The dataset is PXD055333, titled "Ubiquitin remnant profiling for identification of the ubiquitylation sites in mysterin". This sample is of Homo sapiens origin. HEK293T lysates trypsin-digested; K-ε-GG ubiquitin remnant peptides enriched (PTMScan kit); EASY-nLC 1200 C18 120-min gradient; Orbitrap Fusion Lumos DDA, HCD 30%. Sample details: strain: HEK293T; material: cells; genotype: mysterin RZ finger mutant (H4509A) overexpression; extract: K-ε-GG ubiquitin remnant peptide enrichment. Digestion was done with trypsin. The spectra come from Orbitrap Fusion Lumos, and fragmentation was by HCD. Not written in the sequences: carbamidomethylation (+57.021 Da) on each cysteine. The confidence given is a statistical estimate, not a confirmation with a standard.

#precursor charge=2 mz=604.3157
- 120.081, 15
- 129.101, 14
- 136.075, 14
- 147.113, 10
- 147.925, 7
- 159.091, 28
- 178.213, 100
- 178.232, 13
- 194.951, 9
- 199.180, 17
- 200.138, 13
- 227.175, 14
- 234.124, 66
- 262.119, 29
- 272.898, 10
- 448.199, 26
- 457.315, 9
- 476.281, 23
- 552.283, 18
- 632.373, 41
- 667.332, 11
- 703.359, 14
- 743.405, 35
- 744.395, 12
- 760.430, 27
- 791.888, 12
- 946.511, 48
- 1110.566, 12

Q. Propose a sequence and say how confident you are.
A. NFWQGVK[GG]SK
Reliability: very strong

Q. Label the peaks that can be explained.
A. 120.081 [imm(F)]; 129.101 [y1-H2O]; 147.113 [y1]; 159.091 [imm(W)]; 234.124 [a2]; 262.119 [b2]; 448.199 [b3]; 476.281 [y3]; 632.373 [y5]; 743.405 [y6-NH3]; 760.430 [y6]; 946.511 [y7]

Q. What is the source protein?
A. Gem-associated protein 5 (GEMIN5, Q8TEQ6), residues 420 to 428.

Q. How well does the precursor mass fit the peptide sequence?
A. Calculated m/z: 604.3146; error: +1.9 ppm.

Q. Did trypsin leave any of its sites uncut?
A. No missed cleavages.

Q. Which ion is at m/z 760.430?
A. The ion at m/z 760.430 is y6, corresponding to the last 6 residues (QGVKSK), charge 1+.